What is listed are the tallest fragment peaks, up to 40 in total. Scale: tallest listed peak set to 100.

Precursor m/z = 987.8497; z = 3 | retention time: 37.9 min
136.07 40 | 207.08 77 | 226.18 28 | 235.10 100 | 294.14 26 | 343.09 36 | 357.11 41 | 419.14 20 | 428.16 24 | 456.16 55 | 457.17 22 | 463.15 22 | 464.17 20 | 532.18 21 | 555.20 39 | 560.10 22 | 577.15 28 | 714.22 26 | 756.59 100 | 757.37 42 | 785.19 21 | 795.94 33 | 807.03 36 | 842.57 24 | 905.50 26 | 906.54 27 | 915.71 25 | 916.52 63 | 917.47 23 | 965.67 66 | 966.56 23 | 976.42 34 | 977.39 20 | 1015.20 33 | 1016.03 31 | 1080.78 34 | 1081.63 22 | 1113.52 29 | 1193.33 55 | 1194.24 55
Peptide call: AYIDNPGAMVVFATPGMLHAGLSLQIFK, 99%
PTMs: none; Share of listed intensity explained: 60%; Bond coverage: 12 of 27; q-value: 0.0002; Protein: Integrator complex subunit 11 (IntS11, Q9VAH9); Residues: 311-338; Neutral mass: 2960.527 Da
Marked peaks:
  136.07 imm(Y)
  207.08 a2
  235.10 b2
  294.14 y2
  463.15 b4
  560.10 b5-NH3
  577.15 b5
  714.22 b7-NH3
  756.59 y14(2+)
  785.19 b8-NH3
  795.94 y23(3+)
  807.03 y15(2+)
  842.57 y16(2+)
  905.50 y8
  915.71 y17(2+) or b18-H2O(2+)
  965.67 y18(2+)
  976.42 y9
  977.39 y9 iso1
  1015.20 y19(2+)
  1080.78 y20(2+)
  1113.52 y10 or b11-H2O
  1193.33 y23(2+)

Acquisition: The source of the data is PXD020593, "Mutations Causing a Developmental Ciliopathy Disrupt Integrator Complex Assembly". The study's record names Drosophila melanogaster and Homo sapiens. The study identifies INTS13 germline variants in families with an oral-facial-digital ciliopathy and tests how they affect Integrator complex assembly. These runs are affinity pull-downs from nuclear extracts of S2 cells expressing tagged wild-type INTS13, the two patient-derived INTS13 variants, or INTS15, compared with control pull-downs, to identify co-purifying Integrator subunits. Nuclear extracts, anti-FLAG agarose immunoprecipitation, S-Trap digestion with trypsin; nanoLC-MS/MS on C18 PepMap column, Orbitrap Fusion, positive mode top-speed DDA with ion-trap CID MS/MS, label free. Digestion protease: trypsin. For these measurements the instrument was Orbitrap Fusion. MS2 resolution: low (0.5 m/z tolerance).